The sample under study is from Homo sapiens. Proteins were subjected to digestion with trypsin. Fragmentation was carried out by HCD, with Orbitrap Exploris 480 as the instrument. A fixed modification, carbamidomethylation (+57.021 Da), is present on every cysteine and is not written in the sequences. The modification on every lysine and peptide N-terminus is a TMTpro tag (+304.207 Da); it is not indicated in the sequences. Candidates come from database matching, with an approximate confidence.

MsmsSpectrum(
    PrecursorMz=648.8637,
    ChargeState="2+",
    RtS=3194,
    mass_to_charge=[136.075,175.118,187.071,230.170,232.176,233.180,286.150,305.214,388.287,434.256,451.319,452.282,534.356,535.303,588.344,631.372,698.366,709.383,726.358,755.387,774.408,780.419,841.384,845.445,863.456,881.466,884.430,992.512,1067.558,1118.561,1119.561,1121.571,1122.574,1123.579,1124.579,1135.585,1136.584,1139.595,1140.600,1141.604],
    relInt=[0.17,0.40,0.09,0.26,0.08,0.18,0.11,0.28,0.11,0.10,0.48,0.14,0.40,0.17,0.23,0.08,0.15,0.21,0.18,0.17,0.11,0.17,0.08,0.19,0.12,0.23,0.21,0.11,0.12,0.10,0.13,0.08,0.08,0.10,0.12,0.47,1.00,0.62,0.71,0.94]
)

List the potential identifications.
FAGEATLQR
Estimated confidence: firm, 99%

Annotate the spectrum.
y1 +R (175.118) | y5 (588.344) | y7 +GE (774.408) | y8 +A (845.445) | b1 +F (452.282) | b4 +AGE (709.383) | b5 +A (780.419) | b6 +T (881.466) | y2-NH3 (286.150) | b6-H2O (863.456) | tag ion (305.214)

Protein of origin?
Apolipoprotein B-100 (APOB, P04114), residues 3550 to 3558.

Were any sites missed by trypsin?
None were missed.

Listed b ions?
b1, b4, b5 and b6.

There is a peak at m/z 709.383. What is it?
The ion b4 accounts for m/z 709.383: the first 4 residues (FAGE), charge 1+.